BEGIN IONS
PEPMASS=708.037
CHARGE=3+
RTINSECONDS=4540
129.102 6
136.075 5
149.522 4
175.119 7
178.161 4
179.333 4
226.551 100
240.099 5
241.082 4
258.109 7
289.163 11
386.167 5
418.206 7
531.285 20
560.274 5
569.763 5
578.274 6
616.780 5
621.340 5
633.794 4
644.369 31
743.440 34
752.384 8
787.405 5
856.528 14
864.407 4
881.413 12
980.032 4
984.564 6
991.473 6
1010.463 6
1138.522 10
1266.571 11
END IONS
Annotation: {"y1": 175.12, "y2": 289.16, "y3": 418.21, "y4": 531.29, "y5": 644.37, "y6": 743.44, "y7": 856.53, "b5": 621.34, "b6": 752.38, "b7": 881.41, "b9": 1138.52, "b9^2": 569.76, "b10": 1266.57, "b10^2": 633.79, "b7-NH3": 864.41, "b8-H2O": 991.47, "b13-H2O^2": 787.41, "EQ-H2O internal": 240.10, "EQ internal": 258.11, "QEQ internal": 386.17}
Rank 1: ELLHQMEQEQIVLLENR [99%]
Chemical formula: C91H152N26O30S | Calculated monoisotopic mass: 2121.0888 Da | Matched intensity: 57% | Backbone bonds with an ion: 11 of 16 | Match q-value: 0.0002 | Residues whose order the peaks leave open: E1-Q5, Q8-E9

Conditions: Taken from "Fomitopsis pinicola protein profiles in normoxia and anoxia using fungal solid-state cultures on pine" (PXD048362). Species: Fomitopsis pinicola. Digestion protease: trypsin. Recorded on Orbitrap Exploris 480.